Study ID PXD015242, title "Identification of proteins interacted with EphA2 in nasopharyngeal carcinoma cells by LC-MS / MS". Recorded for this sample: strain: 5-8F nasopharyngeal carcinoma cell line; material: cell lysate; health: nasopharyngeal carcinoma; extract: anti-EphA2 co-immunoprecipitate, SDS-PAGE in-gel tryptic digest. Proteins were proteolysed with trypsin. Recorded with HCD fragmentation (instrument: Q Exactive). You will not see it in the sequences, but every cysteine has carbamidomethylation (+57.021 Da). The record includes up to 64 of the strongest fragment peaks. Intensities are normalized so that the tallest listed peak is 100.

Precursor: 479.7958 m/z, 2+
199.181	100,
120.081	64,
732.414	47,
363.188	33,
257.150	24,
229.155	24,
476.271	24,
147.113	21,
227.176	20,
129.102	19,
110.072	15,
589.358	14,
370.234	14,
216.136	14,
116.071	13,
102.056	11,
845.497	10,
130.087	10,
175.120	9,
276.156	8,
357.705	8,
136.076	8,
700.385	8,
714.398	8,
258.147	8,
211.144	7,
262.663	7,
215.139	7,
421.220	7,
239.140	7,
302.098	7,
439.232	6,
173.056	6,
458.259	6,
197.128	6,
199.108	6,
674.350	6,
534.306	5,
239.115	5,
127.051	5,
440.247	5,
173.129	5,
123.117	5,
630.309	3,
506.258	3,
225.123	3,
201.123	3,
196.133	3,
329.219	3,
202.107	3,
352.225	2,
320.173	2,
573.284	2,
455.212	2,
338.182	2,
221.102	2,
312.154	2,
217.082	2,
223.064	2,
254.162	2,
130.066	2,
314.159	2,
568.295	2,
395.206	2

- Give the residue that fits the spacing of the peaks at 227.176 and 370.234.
  The residue mass of glutamate (E) with methylation is 143.058, which matches the gap of 143.058.

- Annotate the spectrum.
  147.113: y1 +K
276.156: y2 +E
363.188: y3 +S
476.271: y4 +L
589.358: y5 +I
732.414: y6 +E[Methyl]
845.497: y7 +I
227.176: b2 +LI
370.234: b3 +E[Methyl]
129.102: y1-H2O
130.087: y1-NH3
258.147: y2-H2O
458.259: y4-H2O
714.398: y6-H2O
357.705: y6-H2O++
352.225: b3-H2O
199.181: a2
173.129: internal-LS-CO
201.123: internal-LS
217.082: internal-SE
229.155: internal-IE[Methyl]-CO
239.140: internal-IE[Methyl]-H2O
257.150: internal-IE[Methyl]
102.056: E immonium

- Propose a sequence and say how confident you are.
  LIE[Methyl]ILSEK (good, 90%)

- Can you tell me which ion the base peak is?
  The peak at m/z 199.181 is the ion a2, which here means the first 2 residues (LI), charge 1+, minus CO.

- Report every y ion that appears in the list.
  y1, y2, y3, y4, y5, y6 and y7.

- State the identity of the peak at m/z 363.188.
  It is y3 at m/z 363.188: the last 3 residues (SEK), charge 1+.